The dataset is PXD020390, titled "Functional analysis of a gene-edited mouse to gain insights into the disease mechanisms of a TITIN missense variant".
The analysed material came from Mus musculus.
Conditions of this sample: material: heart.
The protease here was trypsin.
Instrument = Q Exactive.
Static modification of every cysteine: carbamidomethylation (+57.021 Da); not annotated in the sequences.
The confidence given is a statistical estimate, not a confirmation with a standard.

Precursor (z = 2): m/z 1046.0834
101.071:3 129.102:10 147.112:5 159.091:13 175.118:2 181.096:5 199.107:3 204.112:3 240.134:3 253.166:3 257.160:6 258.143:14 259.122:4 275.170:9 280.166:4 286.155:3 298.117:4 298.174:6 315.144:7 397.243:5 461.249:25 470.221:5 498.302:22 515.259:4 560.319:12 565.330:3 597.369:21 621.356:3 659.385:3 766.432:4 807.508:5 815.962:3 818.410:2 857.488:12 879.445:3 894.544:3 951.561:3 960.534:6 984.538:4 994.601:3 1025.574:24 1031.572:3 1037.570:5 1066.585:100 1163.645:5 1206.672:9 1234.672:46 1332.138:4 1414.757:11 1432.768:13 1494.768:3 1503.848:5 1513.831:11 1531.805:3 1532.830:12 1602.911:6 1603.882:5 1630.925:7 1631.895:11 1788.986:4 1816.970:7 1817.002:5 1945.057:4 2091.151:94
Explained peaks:
101.071 imm. Q
129.102 y1-H2O
147.112 y1
159.091 imm. W
181.096 internal PT-H2O
199.107 internal PT
253.166 b2-NH3
257.160 y2-H2O
258.143 y2-NH3
275.170 y2
280.166 internal PIS-H2O
286.155 internal VW
298.174 internal PIS
315.144 internal WQ
397.243 internal VPIS
461.249 y3
470.221 internal PISGD
498.302 b4
560.319 y4
565.330 internal PAPTVV
597.369 b5
659.385 y5
766.432 b15++
807.508 b7
815.962 b16++
857.488 y7
894.544 b8
951.561 b9
1025.574 y9
1037.570 prec-NH3++
1066.585 b10
1163.645 b11
1234.672 b12
1414.757 b14-H2O
1432.768 b14
1494.768 y14
1513.831 b15-H2O
1602.911 a16
1630.925 b16
1788.986 a17
1817.002 b17
1945.057 b18
2091.151 prec
Assignment: LRLDVPISGDPAPTVVWQK
Confidence in the match: 0.99
Competing matches: nothing close
Elemental formula: C96H155N25O27
Theoretical neutral mass: 2090.1524 Da
Share of listed intensity explained: 85%
Backbone bonds with an ion: 13 of 18
Protein match: Myosin-binding protein C, cardiac-type (Mybpc3, O70468)
Residues: 663-681
Neutral mass: 2090.152 Da
Residues whose order the peaks leave open: L1-D4, P6-I7, P13-T14